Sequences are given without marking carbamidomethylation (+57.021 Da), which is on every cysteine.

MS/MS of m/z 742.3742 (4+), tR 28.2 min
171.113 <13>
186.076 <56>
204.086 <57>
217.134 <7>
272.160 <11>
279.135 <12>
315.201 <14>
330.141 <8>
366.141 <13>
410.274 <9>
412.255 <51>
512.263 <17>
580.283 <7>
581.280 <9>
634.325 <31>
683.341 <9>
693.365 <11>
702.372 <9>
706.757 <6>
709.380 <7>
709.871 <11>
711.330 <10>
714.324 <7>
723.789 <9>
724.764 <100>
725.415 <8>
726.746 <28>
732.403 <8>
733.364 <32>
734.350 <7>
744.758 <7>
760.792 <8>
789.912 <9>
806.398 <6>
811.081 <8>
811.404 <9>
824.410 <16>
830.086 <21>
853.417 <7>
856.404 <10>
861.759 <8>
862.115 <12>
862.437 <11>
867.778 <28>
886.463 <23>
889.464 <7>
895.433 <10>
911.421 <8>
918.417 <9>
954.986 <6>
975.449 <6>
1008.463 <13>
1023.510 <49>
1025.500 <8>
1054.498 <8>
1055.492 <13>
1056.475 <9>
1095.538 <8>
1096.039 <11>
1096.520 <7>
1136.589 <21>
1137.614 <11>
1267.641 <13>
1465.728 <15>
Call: IGSNALHMAQLPTPFHSTSQAPPAK with O-linked sugar of composition HexNAc1Hex1 (+365.132 Da) (unlocalised)
Assignment confidence: 90%
Measured neutral mass: 2965.468 Da
Peak labels: {"204.086": "oxonium HexNAc", "186.076": "oxonium HexNAc-H2O", "412.255": "y4", "1023.510": "b10", "733.364": "y14++", "634.325": "y12++", "867.778": "Y0+++", "886.463": "y9", "1136.589": "b11", "830.086": "y24+++", "512.263": "b10++", "824.410": "b8", "1465.728": "y14", "315.201": "y3", "171.113": "b2", "1267.641": "y12", "366.141": "oxonium HexHexNAc", "1096.039": "b21++ isotope", "693.365": "b7", "895.433": "b9", "789.912": "b15++", "330.141": "int(GSNA)", "811.081": "y23+++", "1095.538": "b21++", "889.464": "y17++", "580.283": "int(PTPFH)", "806.398": "b8-H2O", "954.986": "y18++"}

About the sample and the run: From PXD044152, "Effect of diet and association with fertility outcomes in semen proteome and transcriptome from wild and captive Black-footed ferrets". The sample was taken from Mustela nigripes. Semen from wild and captive black-footed ferrets kept on different diets (wild prairie dog diet, control horsemeat diet, vitamin E supplemented diet, carcass diet) was profiled by proteomics and transcriptomics to explore links between diet, captivity and fertility. For proteomics, semen from animals of the same diet group was pooled because protein amounts were small. Enzyme used for proteolysis: trypsin.